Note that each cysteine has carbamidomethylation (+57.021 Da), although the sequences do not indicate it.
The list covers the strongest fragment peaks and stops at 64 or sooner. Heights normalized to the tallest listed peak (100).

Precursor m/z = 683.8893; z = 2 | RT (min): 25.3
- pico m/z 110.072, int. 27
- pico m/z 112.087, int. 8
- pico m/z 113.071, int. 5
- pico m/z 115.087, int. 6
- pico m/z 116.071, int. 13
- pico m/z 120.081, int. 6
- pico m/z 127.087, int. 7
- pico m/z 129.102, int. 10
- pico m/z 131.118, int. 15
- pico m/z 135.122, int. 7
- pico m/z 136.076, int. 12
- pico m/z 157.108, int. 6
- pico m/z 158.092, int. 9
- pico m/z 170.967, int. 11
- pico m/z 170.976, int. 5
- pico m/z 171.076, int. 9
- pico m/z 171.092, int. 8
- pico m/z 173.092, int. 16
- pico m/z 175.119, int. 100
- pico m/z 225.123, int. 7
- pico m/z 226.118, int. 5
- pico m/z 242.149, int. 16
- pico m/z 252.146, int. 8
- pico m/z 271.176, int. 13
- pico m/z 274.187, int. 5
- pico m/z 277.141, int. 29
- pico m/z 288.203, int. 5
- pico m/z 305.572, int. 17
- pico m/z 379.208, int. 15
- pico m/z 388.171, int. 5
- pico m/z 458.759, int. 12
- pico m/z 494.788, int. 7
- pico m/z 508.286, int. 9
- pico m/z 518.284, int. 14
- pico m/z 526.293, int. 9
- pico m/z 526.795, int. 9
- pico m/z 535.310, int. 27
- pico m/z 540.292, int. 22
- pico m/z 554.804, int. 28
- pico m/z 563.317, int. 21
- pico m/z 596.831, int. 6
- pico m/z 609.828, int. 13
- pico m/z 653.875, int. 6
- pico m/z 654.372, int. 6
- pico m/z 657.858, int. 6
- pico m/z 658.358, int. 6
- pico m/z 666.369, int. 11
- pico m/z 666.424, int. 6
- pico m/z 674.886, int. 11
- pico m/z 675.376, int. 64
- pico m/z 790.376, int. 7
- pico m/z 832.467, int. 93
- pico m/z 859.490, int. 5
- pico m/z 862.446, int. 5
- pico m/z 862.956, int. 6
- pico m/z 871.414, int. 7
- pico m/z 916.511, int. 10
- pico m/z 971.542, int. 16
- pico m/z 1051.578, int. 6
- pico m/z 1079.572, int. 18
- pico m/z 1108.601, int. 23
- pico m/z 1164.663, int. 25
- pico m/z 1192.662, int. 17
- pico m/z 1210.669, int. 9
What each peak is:
mz,ion
175.119,y1
832.467,y7
675.376,precursor-NH3++
554.804,y9-NH3++
535.310,b4
110.072,immonium H
1164.663,a10
1108.601,y9-NH3
540.292,b9++
563.317,y9++
1079.572,b9
1192.662,b10
971.542,y8-NH3
242.149,b2
379.208,b3
518.284,b4-NH3
271.176,y2-NH3
136.076,immonium Y
458.759,b8++
674.886,precursor-H2O++
916.511,b8
158.092,y1-NH3
508.286,y4
112.087,immonium R-NH3
225.123,b2-NH3
494.788,y8++
1051.578,a9
658.358,internal-PQVGYI
157.108,y1-H2O
596.831,b10++
859.490,b7
288.203,y2
226.118,internal-PQ
Match: LQHRPQVGYIR (prob. 0.99)
Mods: none; Formula: C61H99N21O15; Precursor mass error: +0.8 ppm; Intensity explained: 70%; Backbone bonds with an ion: 7 of 10; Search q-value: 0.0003; Peptide ends: one end was not made by the enzyme; Order taken from the database: L1-Q2, P5-V7

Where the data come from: Sampled organism(s): Mus musculus. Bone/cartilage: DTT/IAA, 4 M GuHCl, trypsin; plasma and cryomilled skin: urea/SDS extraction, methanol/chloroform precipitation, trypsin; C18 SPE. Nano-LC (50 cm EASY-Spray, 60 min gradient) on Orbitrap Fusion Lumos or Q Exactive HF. Sample conditions: treatment: pulsed SILAC heavy lysine diet. Protease for the digest: trypsin. Fragmentation type: HCD.